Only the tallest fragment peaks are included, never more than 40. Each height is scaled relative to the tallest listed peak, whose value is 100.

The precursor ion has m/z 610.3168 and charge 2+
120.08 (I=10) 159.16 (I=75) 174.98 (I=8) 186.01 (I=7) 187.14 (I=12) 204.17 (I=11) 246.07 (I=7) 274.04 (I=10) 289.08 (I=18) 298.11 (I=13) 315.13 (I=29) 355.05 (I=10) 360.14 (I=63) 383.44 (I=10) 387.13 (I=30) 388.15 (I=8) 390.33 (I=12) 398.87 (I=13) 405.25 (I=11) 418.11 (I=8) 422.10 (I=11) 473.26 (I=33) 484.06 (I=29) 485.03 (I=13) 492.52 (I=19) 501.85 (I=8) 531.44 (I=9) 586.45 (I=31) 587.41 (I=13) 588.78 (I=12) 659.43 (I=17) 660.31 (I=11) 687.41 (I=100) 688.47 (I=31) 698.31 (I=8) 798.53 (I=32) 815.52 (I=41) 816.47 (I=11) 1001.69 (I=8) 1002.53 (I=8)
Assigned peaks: 174.98 [y1 +R]; 289.08 [y3 +GG]; 360.14 [y4 +A]; 473.26 [y5 +L]; 586.45 [y6 +L]; 687.41 [y7 +T]; 815.52 [y8 +Q]; 1001.69 [y9 +W]; 405.25 [b3 +MSW]; 387.13 [b3-H2O]; 159.16 [imm W]; 388.15 [b3-H2O isotope]; 587.41 [y6 isotope]; 688.47 [y7 isotope]; 816.47 [y8 isotope]
Rank 1: MSWQTLLAGGR - 0.99
Mods: none
Formula: C53H86N16O15S
Mass error: +0.9 ppm
Backbone bonds with an ion: 8 of 10
Observed mass: 1218.619 Da
Order not shown by the fragments: M1-S2

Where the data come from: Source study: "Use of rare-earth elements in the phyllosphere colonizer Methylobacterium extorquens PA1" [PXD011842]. This sample is of Methylorubrum extorquens PA1 origin. Sample details: strain: PA1; material: bacterial cells. Enzyme: trypsin. How were the spectra acquired? On Orbitrap Fusion, using HCD. Fragment masses are of low resolution, good to about 0.5 m/z.